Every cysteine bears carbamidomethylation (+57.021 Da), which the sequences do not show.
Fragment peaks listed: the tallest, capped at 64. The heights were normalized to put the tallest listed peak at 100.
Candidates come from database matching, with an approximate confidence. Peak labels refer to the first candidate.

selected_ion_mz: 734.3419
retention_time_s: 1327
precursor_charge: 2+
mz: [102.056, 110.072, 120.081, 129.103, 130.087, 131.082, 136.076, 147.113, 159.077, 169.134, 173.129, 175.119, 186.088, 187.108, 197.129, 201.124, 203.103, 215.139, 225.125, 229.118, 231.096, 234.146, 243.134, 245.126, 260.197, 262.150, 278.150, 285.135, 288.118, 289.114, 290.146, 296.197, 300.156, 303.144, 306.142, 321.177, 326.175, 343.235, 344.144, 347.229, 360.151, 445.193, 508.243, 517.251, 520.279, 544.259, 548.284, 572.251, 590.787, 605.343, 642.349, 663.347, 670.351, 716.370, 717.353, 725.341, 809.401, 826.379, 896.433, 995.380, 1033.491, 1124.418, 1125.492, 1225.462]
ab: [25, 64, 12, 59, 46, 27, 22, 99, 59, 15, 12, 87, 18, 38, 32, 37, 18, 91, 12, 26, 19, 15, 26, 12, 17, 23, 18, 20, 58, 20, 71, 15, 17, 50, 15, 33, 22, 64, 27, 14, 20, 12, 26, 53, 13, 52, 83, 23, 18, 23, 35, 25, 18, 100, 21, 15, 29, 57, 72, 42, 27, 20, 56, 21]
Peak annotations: 147.11 y1 +K, 260.20 y2 +L, 347.23 y3 +S, 809.40 y8, 896.43 y9 +S, 1033.49 y10 +H, 517.25 y10++, 590.79 y11++ +F, 159.08 b2 +SA, 288.12 b3 +E, 572.25 b5 +FH, 129.10 y1-H2O, 130.09 y1-NH3, 508.24 y10-H2O++, 131.08 a2, 725.34 p-H2O++, 289.11 internal SSN, 102.06 imm(E), 110.07 imm(H), 120.08 imm(F)
Sequence: SAEFHSSSNSSSLK
How sure: 99%
Alternatives: none found
Modifications: none; Molecular formula: C60H94N18O25; Monoisotopic mass: 1466.6638 Da; Mass error: +3.7 ppm; Explained intensity: 34%; Cleavages seen: 8 of 13; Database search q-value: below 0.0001; Protein match: Protein pad-1 (pad-1, Q9XW10); Protein's organism: Caenorhabditis elegans; Observed mass: 1466.669 Da; Order not shown by the fragments: S1-A2, S7-S11

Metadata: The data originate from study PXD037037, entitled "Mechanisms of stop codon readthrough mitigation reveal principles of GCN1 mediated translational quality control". Organisms in this study: Caenorhabditis elegans and Homo sapiens. The protease here was trypsin. Fragmentation by HCD; spectra measured on Q Exactive HF.